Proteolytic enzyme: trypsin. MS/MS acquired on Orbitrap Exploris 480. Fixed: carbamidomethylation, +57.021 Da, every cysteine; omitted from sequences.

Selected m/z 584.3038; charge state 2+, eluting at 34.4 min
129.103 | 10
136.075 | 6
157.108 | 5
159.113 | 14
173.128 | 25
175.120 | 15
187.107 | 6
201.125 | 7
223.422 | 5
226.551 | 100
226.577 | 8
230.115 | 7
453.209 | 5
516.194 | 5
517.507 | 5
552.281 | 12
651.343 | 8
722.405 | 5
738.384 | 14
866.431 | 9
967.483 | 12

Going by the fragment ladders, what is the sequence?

Taking the precursor at m/z 584.3038 with its charge of 2+, we get a neutral mass of 1166.593 Da.

y series, read from the C-terminus, starting from water plus a proton (19.018):
y1 175.120: +156.102 = R
y3 453.209: +278.089 = a gap that may be D + Y, or F + M, or M + M(+15.99) (this step gives no order)
y4 552.281: +99.072 = V
y5 651.343: +99.062 = V
y6 738.384: +87.041 = S
y7 866.431: +128.047 = Q
y8 967.483: +101.052 = T
Whole peptide (MH+) minus the last y ion: 200.12 = a gap that may be L/I + S, or T + V (this step gives no order)

Result: {200.12}TQSVV{278.089}R, incomplete where a mass is shown.

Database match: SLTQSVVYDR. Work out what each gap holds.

The gap of 200.12 is SL, calculated 200.116.
The gap of 278.089 is YD, calculated 278.090.
The whole peptide comes to 1166.593 Da, against 1166.593 measured.

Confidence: near certain, 99%
Interpreted peaks: 136.075 [Imm-Y] | 157.108 [y1-H2O] | 173.128 [a2] | 175.120 [y1] | 201.125 [b2] | 453.209 [y3] | 552.281 [y4] | 651.343 [y5] | 738.384 [y6] | 866.431 [y7] | 967.483 [y8]